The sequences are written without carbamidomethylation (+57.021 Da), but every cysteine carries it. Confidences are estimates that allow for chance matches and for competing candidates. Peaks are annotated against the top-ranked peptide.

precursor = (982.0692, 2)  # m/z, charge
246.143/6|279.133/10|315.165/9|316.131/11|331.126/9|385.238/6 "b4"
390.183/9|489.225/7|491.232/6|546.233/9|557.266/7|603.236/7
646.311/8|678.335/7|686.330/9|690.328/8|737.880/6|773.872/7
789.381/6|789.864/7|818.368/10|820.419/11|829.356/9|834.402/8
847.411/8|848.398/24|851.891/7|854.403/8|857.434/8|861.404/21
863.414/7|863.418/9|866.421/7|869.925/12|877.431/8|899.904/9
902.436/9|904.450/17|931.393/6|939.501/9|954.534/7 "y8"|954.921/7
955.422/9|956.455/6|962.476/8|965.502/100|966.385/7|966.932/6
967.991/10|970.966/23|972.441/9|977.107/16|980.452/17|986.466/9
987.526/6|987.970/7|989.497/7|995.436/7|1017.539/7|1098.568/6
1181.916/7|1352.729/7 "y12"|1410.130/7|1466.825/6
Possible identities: {"AIISLIGNVQHSSLILER": "60%"}
Observed mass: 1962.124 Da

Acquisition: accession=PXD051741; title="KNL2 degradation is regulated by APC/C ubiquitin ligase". Sample source (organism): Arabidopsis thaliana. Sample conditions: extract: IgG bead affinity purification, in-gel tryptic digest. Protein digestion was performed with trypsin. Instrument used: maXis.